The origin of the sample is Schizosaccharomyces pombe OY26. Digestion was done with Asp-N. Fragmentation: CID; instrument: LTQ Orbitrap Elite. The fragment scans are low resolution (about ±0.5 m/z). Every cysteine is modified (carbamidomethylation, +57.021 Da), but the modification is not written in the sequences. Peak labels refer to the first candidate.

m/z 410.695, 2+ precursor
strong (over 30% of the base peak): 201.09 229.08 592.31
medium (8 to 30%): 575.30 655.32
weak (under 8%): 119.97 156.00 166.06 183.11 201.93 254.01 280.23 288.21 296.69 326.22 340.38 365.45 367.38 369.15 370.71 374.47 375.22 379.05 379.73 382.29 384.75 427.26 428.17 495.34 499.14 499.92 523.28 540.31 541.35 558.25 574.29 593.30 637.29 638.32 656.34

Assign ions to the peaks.
119.97 is F immonium, 166.06 is y1, 201.09 is a2, 229.08 is b2, 280.23 is y2, 427.26 is b4, 541.35 is b5, 574.29 is y5-H2O, 575.30 is y5-NH3, 592.31 is y5, 593.30 is y5 M+1, 655.32 is b6, 656.34 is b6 M+1

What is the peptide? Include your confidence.
DIPTNNF
Probability correct: 0.99
Next best: none found

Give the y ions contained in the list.
y1, y2 and y5.

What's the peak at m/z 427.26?
mz=427.26; ion=b4; description=the first 4 residues (DIPT), charge 1+